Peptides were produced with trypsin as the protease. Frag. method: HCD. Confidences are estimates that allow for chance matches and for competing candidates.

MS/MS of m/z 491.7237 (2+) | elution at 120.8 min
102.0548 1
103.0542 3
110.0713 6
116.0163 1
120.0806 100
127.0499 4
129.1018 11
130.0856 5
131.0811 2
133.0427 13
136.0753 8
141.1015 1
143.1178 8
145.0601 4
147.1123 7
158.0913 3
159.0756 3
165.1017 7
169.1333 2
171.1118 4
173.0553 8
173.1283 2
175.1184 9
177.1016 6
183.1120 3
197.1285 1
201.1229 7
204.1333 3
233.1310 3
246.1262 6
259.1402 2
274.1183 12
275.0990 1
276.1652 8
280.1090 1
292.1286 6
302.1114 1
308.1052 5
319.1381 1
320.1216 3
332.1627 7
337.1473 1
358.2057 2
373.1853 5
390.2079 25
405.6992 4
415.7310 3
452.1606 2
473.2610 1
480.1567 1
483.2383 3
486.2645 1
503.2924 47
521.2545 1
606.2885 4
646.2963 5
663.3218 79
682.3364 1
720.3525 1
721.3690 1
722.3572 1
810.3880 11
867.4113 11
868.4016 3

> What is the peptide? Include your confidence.
N[Deamidated]GFC[Carbamidomethyl]LNTR (prob. 0.99)

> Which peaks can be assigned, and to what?
imm. F 120.0806 | imm. C(cam) 133.0427 | a2 145.0601 | y1-17 158.0913 | b2 173.0553 | y1 175.1184 | y2-17 259.1402 | y2 276.1652 | FC[Carbamidomethyl]-28 internal 280.1090 | a3 292.1286 | b3-18 302.1114 | FC[Carbamidomethyl] internal 308.1052 | b3 320.1216 | y5^2+ 332.1627 | y3-17 373.1853 | y3 390.2079 | y6^2+ 405.6992 | a4 452.1606 | b4 480.1567 | y4-17 486.2645 | y4 503.2924 | y5-17 646.2963 | y5 663.3218 | y6 810.3880 | y7 867.4113

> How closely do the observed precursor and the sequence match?
The theoretical value, m/z 491.7242, yields a relative error of -1.0 ppm.

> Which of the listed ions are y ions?
y1, y2, y3, y4, y5, y6 and y7.